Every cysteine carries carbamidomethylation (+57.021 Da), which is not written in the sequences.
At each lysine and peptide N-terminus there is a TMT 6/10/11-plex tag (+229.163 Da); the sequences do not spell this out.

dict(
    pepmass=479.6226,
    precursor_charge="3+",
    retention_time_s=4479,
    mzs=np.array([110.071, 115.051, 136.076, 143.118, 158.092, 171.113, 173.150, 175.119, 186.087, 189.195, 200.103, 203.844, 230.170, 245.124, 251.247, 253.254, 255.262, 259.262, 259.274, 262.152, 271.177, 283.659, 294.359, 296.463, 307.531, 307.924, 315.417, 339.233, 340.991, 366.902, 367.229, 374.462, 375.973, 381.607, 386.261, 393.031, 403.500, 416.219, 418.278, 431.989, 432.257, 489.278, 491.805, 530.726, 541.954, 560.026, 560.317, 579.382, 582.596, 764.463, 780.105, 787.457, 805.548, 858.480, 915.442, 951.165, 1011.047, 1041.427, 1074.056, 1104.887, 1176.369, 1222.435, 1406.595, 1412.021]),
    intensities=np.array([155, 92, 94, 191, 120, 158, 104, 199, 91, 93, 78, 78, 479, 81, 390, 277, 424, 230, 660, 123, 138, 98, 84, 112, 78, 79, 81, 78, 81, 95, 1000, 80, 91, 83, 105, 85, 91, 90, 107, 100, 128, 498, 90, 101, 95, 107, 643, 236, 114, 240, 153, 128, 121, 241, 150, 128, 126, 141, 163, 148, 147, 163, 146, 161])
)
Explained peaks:
110.07: imm(H)
158.09: y1-NH3
175.12: y1
186.09: int AGG
200.10: int AGA
230.17: tag ion
245.12: y2-NH3
262.15: y2
339.23: a1
367.23: b1
432.26: y4
489.28: y5
560.32: y6
579.38: b3
764.46: b6
858.48: y10
Match: HLVAGGIAGAVSR (prob. 0.99)
PTMs: only the fixed ones
Molecular formula: C60[13C]4H110N19[15N]O17
Calculated monoisotopic mass: 1435.8462 Da
Mass error: -0.2 ppm
Explained intensity: 39%
Backbone bonds with an ion: 8 of 12
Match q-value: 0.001
Source protein: Solute carrier family 25 (Mitochondrial phosphate transporter), member 23/24/25/41 (MGAL_10B016271, A0A8B6GJA5)
Neutral mass: 1435.846 Da
Stretches of unproven order: L2-V3, A4-G6, A10-V11

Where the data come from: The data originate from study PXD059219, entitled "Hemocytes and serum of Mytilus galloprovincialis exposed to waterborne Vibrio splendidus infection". Sample organism: Mytilus galloprovincialis. The sample: run type: fraction series; material: hemocytes; tmt mix: 5 control and 5 Vibrio splendidus infected pools; fraction: high pH fraction 7. Cleaved with trypsin. MS used: LTQ Orbitrap Elite.